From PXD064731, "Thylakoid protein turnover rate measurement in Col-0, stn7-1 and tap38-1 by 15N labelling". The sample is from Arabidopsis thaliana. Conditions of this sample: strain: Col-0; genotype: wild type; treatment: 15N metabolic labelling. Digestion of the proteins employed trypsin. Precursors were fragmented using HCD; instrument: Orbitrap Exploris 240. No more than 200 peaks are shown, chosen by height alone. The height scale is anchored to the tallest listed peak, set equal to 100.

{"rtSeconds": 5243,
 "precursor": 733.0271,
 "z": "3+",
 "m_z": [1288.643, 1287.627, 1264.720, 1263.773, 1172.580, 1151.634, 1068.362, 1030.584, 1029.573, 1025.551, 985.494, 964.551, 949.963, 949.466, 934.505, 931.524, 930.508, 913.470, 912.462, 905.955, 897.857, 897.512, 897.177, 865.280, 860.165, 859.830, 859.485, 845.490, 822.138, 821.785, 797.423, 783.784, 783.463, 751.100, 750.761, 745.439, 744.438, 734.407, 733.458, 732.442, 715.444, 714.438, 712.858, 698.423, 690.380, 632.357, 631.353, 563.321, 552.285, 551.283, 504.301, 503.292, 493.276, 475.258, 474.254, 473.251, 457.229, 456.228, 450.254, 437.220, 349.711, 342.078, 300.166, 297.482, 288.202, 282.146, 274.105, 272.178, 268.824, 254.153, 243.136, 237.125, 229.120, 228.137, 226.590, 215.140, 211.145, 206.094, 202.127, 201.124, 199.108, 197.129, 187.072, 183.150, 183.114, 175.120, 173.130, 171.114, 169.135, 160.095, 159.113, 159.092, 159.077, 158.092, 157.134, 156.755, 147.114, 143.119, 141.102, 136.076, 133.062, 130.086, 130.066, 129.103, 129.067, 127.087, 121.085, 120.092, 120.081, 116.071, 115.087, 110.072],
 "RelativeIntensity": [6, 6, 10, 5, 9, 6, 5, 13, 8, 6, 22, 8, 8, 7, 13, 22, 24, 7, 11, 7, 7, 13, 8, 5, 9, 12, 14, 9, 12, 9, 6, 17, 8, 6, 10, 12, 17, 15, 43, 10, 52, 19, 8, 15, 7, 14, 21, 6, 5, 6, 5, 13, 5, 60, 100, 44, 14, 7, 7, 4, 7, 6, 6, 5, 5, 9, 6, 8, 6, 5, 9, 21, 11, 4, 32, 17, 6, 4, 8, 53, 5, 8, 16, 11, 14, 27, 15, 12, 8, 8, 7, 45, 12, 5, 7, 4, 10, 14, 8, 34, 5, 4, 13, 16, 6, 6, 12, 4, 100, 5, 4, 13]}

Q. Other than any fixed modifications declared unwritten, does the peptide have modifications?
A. Negative.

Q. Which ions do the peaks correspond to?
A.
| m/z | ion |
|---|---|
| 175.120 | y1 |
| 450.254 | y3 |
| 563.321 | y4 |
| 797.423 | y6 |
| 912.462 | y7 |
| 1025.551 | y8 |
| 1287.627 | y10 |
| 712.858 | y11^2 |
| 905.955 | y15^2 |
| 949.466 | y16^2 |
| 229.120 | b2 |
| 158.092 | y1-NH3 |
| 282.146 | b3-H2O |
| 201.124 | a2 |
| 274.105 | internal ASD |
| 110.072 | H immonium |
| 120.081 | F immonium |
| 121.085 | F immonium M+1 |
| 202.127 | a2 M+1 |
| 913.470 | y7 M+1 |
| 949.963 | y16^2 M+1 |

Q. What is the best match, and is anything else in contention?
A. EVASDASLHDFLDSFLQFR, near certain

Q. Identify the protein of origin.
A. (thale cress) hypothetical protein (AT9943_LOCUS2334, A0A7G2DX04), residues 1241 to 1259; number of other genes with the same peptide: 4.

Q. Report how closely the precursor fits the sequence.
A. +4.9 ppm, based on a calculated m/z of 733.0235.

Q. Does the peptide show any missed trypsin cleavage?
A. Zero.